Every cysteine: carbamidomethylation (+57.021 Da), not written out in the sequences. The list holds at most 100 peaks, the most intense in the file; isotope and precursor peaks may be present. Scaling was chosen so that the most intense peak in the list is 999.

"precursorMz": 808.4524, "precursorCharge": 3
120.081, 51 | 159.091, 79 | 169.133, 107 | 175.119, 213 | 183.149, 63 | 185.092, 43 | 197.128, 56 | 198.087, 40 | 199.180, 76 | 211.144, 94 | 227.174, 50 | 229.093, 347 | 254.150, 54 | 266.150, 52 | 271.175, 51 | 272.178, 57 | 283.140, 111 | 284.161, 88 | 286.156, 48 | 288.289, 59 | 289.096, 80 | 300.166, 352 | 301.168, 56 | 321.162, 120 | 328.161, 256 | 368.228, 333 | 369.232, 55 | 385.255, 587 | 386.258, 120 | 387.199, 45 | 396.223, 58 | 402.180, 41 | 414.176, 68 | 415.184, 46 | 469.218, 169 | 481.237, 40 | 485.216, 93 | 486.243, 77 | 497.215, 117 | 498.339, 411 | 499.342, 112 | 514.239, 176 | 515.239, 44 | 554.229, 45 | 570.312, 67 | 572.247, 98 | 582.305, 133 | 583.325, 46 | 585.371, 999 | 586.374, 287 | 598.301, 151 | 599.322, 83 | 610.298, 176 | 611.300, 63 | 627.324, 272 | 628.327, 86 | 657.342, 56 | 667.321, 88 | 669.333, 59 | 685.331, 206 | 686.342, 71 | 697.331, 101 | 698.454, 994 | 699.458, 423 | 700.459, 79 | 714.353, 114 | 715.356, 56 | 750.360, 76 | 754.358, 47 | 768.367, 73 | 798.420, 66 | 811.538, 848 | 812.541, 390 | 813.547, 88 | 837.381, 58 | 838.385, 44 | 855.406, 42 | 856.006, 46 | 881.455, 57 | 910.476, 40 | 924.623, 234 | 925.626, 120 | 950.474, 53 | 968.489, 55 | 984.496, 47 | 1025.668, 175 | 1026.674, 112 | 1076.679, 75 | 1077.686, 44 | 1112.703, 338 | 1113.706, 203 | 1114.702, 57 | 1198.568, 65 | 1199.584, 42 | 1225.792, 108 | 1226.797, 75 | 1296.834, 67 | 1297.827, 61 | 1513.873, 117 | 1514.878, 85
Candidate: GGNVWLSPVGCALSTLLISIPLR
Estimated confidence: 0.99
PTMs: only the fixed ones
Protein match: Biotin--protein ligase (HLCS, P50747)
Protein's organism: Homo sapiens
Fragment assignments: 159.09 W immonium; 169.13 int. PV-CO; 175.12 y1; 183.15 int. IP-CO; 185.09 int. SP; 197.13 int. PV; 199.18 int. LL-CO; 211.14 int. IP; 227.17 int. LL; 229.09 b3; 254.15 int. PVG; 266.15 int. SPV-H2O; 271.18 y2-NH3; 284.16 int. SPV; 286.16 int. VW; 289.10 int. GCA; 300.17 a4; 301.17 a4 13C; 328.16 b4; 368.23 y3-NH3; 369.23 y3-NH3 13C; 385.26 y3; 386.26 y3 13C; 387.20 int. WLS; 402.18 int. GCAL; 485.22 int. PVGCA; 486.24 a5; 497.22 b5-NH3; 498.34 y4; 499.34 y4 13C; 514.24 b5; 515.24 b5 13C; 585.37 y5; 586.37 y5 13C; 598.30 int. PVGCAL; 610.30 b6-NH3; 611.30 b6-NH3 13C; 627.32 b6; 628.33 b6 13C; 697.33 b7-NH3; 698.45 y6; 699.46 y6 13C; 700.46 y6 13C2; 714.35 b7; 715.36 b7 13C; 811.54 y7; 812.54 y7 13C; 813.55 y7 13C2; 910.48 b9; 924.62 y8; 925.63 y8 13C; 950.47 b10-NH3; 1025.67 y9; 1026.67 y9 13C; 1112.70 y10; 1113.71 y10 13C; 1114.70 y10 13C2; 1198.57 b12; 1225.79 y11; 1226.80 y11 13C; 1513.87 y14; 1514.88 y14 13C

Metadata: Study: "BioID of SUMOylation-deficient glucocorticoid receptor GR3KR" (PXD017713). Organism(s): Homo sapiens. Experimental condition: strain: Flp-In 293 T-REx; material: cells; genotype: BirA*-GR3KR SUMOylation-deficient glucocorticoid receptor (K277,293,703R), tetracycline-inducible; treatment: dexamethasone; time: 6 h; extract: Strep-Tactin biotin pull-down. Protease for the digest: trypsin. Instrument = LTQ Orbitrap Elite; fragmentation = HCD.